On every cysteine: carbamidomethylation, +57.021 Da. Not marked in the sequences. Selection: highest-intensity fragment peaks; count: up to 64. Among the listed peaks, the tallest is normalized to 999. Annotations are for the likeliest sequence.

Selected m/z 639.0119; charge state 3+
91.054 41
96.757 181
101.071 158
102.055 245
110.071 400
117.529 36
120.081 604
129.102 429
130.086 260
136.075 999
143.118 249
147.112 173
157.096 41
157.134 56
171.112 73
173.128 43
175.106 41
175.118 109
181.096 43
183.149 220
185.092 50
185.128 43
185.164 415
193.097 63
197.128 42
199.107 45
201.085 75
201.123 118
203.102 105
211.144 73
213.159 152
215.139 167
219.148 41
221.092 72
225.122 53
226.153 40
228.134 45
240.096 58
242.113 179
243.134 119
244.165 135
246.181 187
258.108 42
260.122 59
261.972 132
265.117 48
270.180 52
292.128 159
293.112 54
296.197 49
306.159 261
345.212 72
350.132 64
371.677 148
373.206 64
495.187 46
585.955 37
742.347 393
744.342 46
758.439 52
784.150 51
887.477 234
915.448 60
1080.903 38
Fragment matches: 147.112 (y1); 246.181 (y2); 758.439 (y7); 887.477 (y8); 213.159 (b2); 270.180 (b3); 129.102 (y1-H2O); 130.086 (y1-NH3); 185.164 (a2); 101.071 (Q immonium); 102.055 (E immonium)
Best hit: VIGIDCSGIIEQAEAIVK [0.90]
PTMs: only the fixed ones
Monoisotopic mass: 1914.0132 Da
Precursor error: +0.3 ppm
Backbone bonds with an ion: 6 of 17
Protein match: type I protein arginine methyltransferase (TRIADDRAFT_49708, B3RLW0)
Location: 65-82
Observed mass: 1914.014 Da

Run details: Derived from Trichoplax sp. H2. The sample: material: whole animals. Protease used: trypsin. Which instrument and fragmentation? Q Exactive and HCD.